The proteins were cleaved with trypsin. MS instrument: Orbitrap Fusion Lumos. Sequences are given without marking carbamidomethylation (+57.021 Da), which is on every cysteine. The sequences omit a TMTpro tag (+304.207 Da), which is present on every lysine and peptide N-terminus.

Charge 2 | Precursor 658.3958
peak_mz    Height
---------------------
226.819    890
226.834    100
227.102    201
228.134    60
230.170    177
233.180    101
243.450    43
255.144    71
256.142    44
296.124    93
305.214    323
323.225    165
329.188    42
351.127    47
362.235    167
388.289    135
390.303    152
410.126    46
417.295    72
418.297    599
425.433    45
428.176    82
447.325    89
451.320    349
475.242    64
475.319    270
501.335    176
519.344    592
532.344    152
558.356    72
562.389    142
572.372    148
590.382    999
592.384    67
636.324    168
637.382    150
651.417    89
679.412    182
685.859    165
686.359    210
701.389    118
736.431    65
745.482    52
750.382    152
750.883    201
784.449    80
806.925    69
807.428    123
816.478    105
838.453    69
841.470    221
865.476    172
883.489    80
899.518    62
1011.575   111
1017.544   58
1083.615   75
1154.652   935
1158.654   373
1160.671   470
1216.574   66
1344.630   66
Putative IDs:
#1 GIGFGEK | 98%
Modifications: only the fixed ones
Error: -1.7 ppm
Bonds covered: 6 of 6
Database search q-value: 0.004
Fragment matches: tag ion = 305.214 | b1 = 362.235 | a2 = 447.325 | y1 = 451.320 | b2 = 475.319 | b3 = 532.344 | y3 = 637.382 | a4 = 651.417 | b4 = 679.412 | b5 = 736.431 | y4 = 784.449 | y5 = 841.470 | b6 = 865.476